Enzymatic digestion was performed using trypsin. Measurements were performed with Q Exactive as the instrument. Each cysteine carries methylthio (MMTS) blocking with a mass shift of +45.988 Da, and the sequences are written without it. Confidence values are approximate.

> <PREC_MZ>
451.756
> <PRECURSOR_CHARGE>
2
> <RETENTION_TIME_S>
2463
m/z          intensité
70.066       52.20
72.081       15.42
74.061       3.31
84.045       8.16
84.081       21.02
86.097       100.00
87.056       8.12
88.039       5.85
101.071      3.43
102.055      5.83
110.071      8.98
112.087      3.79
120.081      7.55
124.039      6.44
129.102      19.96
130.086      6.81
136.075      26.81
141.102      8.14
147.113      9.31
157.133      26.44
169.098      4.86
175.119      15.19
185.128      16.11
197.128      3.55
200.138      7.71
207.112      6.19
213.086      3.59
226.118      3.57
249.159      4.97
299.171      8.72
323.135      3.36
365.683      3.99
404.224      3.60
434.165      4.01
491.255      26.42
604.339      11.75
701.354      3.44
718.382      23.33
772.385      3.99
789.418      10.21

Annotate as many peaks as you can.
{"74.061": "immonium T", "84.045": "immonium Q-NH3", "86.097": "immonium L/I", "87.056": "immonium N", "101.071": "immonium Q", "112.087": "immonium R-NH3", "157.133": "a2", "175.119": "y1", "185.128": "b2", "299.171": "b3", "404.224": "y3", "491.255": "y4", "604.339": "y5", "701.354": "y6-NH3", "718.382": "y6", "772.385": "y7-NH3", "789.418": "y7"}

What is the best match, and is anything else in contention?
{"LANLSQTR": 0.99}

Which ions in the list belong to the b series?
b2 and b3.

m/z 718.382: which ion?
m/z 718.382 is y6: the last 6 residues (NLSQTR), charge 1+.

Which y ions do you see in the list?
y1, y3, y4, y5, y6 and y7.